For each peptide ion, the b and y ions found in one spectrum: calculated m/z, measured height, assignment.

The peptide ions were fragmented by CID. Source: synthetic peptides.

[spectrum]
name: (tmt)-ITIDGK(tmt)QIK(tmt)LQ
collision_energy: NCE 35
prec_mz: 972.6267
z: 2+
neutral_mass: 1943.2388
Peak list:
343.2543=7 = b1
444.3019=8 = b2
543.8498=3 = b6++
557.3860=6 = b3
607.8791=5 = b7++
608.4131=3 = y6++
617.4184=11 = y3
636.9238=100 = y7++
664.4211=3 = b8++
672.4130=76 = b4
694.4373=6 = y8++
729.4344=4 = b5
730.5024=8 = y4
750.9793=7 = y9++
801.5032=15 = y10++
843.0500=97 = b9++
858.5610=13 = y5
899.5921=69 = b10++
1086.6923=5 = b6
1214.7509=9 = b7
1215.8190=6 = y6
1272.8403=66 = y7
1327.8350=12 = b8
1387.8673=12 = y8
1500.9514=3 = y9
1601.9990=11 = y10

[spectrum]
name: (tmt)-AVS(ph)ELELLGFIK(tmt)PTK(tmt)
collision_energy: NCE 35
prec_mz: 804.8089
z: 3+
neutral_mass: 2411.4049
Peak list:
301.2073=10 = b1
376.2757=19 = y1
400.2757=13 = b2
466.3207=30 = y4++
477.3234=11 = y2
522.8627=16 = y5++
567.2741=2 = b3
574.3762=100 = y3
596.3969=25 = y6++
624.9077=39 = y7++
681.4497=21 = y8++
696.3167=6 = b4
737.9917=27 = y9++
809.4008=1 = b5
859.0551=19 = y11++
920.0253=60 = b12++
923.5764=63 = y12++
931.6341=33 = y4
938.4434=15 = b6
1007.0755=29 = y13++
1019.0755=2 = b14++
1044.7181=13 = y5
1051.5275=10 = b7
1056.6097=6 = y14++
1164.6115=9 = b8
1191.7865=5 = y6
1221.6329=4 = b9
1248.8080=14 = y7
1361.8921=2 = y8
1368.7013=3 = b10
1474.9762=1 = y9
1481.7854=3 = b11

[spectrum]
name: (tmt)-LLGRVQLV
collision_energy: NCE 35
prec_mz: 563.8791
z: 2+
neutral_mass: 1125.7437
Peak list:
231.1703=16 = y2
307.7029=1 = y5++
335.2341=44 = b4++
336.2136=2 = y6++
343.2543=62 = b1
359.2289=3 = y3
384.7683=15 = b5++
448.7976=76 = b6++
456.3383=41 = b2
458.2973=25 = y4
505.3396=70 = b7++
513.3598=20 = b3
614.3984=3 = y5
669.4609=18 = b4
671.4199=52 = y6
768.5293=9 = b5
784.5040=100 = y7
896.5879=13 = b6
1009.6720=3 = b7

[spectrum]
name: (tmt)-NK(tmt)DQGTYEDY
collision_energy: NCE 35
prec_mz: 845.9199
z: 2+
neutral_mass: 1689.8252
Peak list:
501.2926=2 = b5++
551.8165=7 = b6++
633.3481=10 = b7++
697.8694=29 = b8++
701.4710=2 = b2
747.2832=10 = y6
755.3829=100 = b9++
816.4980=22 = b3
875.3417=4 = y7
944.5566=2 = b4
1001.5780=1 = b5
1102.6257=2 = b6

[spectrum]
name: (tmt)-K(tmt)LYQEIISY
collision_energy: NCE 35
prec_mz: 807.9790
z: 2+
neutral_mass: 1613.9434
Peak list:
382.1973=1 = y3
495.2813=1 = y4
496.3207=7 = b4++
560.8420=64 = b5++
587.4281=2 = b1
617.3840=100 = b6++
673.9260=96 = b7++
700.5121=2 = b2
717.4421=30 = b8++
863.5755=3 = b3
991.6341=3 = b4
1120.6766=4 = b5
1233.7607=4 = b6

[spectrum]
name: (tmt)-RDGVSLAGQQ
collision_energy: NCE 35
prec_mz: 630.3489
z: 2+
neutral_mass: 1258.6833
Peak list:
275.1350=2 = y2
332.1565=2 = y3
372.7137=3 = b5++
386.2713=10 = b1
403.1936=7 = y4
429.2558=10 = b6++
464.7743=16 = b7++
493.2850=19 = b8++
501.2982=55 = b2
516.2776=21 = y5
557.3143=100 = b9++
558.3197=20 = b3
603.3097=7 = y6
657.3881=6 = b4
702.3781=2 = y7
744.4202=3 = b5
759.3995=13 = y8
857.5042=9 = b6
874.4265=1 = y9
928.5413=12 = b7
985.5628=9 = b8
1113.6213=12 = b9

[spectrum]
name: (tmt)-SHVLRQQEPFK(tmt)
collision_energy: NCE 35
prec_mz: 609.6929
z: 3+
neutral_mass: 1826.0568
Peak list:
310.7021=10 = y3++
317.2022=10 = b1
376.2757=33 = y1
411.7610=24 = b5++
454.2611=19 = b2
475.7903=14 = b6++
523.3442=10 = y2
539.8196=33 = b7++
553.3296=19 = b3
581.3325=29 = y7++
620.3969=100 = y3
637.8746=19 = y8++
666.4136=14 = b4
687.4088=19 = y9++
726.4015=10 = b10++
749.4395=14 = y4
755.9382=24 = y10++
877.4981=5 = y5
1005.5566=5 = y6
1207.6744=5 = b8

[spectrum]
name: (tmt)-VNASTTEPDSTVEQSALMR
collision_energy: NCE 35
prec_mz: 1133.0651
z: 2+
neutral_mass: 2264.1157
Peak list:
329.2386=5 = b1
419.2435=2 = y3
443.2816=15 = b2
490.2806=2 = y4
514.3187=12 = b3
577.3126=5 = y5
601.3507=18 = b4
667.3245=1 = y12++
702.3984=13 = b5
705.3712=19 = y6
782.3696=1 = y14++
803.4460=15 = b6
834.4138=10 = y7
932.4886=79 = b7
933.4822=36 = y8
1029.5414=3 = b8
1034.5299=5 = y9
1121.5619=55 = y10
1144.5684=31 = b9
1231.6003=3 = b10
1236.5889=3 = y11
1332.6481=3 = b11
1333.6416=100 = y12
1431.7164=5 = b12
1462.6842=9 = y13
1560.7590=10 = b13
1563.7319=17 = y14
1664.7795=9 = y15
1688.8176=3 = b14
1751.8116=17 = y16
1775.8496=1 = b15
1822.8488=8 = y17
1846.8868=2 = b16
1936.8916=14 = y18
1959.9708=2 = b17

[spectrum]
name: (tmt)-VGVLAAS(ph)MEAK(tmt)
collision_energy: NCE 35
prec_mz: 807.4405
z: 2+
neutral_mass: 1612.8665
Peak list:
329.2386=11 = b1
376.2757=100 = y1
386.2601=5 = b2
447.3128=21 = y2
473.2193=39 = y6++
485.3285=23 = b3
508.7379=2 = y7++
565.2799=9 = y8++
576.3555=6 = y3
598.4125=29 = b4
614.8141=6 = y9++
643.3249=4 = y10++
669.4497=33 = b5
707.3959=25 = y4
740.4868=32 = b6
874.3943=6 = y5
907.4852=4 = b7
945.4314=4 = y6
1016.4685=10 = y7
1038.5256=8 = b8
1129.5526=8 = y8
1167.5682=13 = b9
1238.6053=34 = b10
1285.6425=4 = y10

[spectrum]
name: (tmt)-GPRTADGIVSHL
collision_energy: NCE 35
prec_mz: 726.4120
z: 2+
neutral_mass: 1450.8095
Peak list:
269.1608=11 = y2
287.1917=1 = b1
356.1928=11 = y3
414.2323=7 = b6++
442.7430=1 = b7++
455.2613=6 = y4
499.2850=6 = b8++
534.7935=2 = y10++
540.3455=3 = b3
548.8193=13 = b9++
568.3453=4 = y5
583.3198=16 = y11++
592.3353=22 = b10++
625.3668=51 = y6
641.3932=1 = b4
660.8647=100 = b11++
740.3937=2 = y7
811.4308=2 = y8
827.4573=83 = b6
884.4788=2 = b7
912.4785=2 = y9
997.5628=15 = b8
1068.5796=8 = y10
1096.6312=32 = b9
1165.6324=16 = y11
1183.6632=26 = b10

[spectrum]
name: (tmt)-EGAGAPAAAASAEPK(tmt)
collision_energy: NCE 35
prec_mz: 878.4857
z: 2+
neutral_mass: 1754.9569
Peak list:
359.2128=3 = b1
376.2757=24 = y1
451.7609=1 = y7++
473.3285=100 = y2
487.2714=6 = b3
544.2928=2 = b4
571.3243=3 = y10++
602.3711=10 = y3
606.8429=1 = y11++
615.3300=16 = b5
635.3536=11 = y12++
673.4082=8 = y4
712.3827=4 = b6
760.4402=19 = y5
783.4199=16 = b7
831.4774=23 = y6
854.4570=32 = b8
902.5145=15 = y7
925.4941=19 = b9
973.5516=9 = y8
996.5312=18 = b10
1044.5887=3 = y9
1083.5632=12 = b11
1141.6415=18 = y10
1154.6003=11 = b12
1269.7001=3 = y12
1283.6429=66 = b13
1340.7372=1 = y13
1380.6957=4 = b14
1397.7587=2 = y14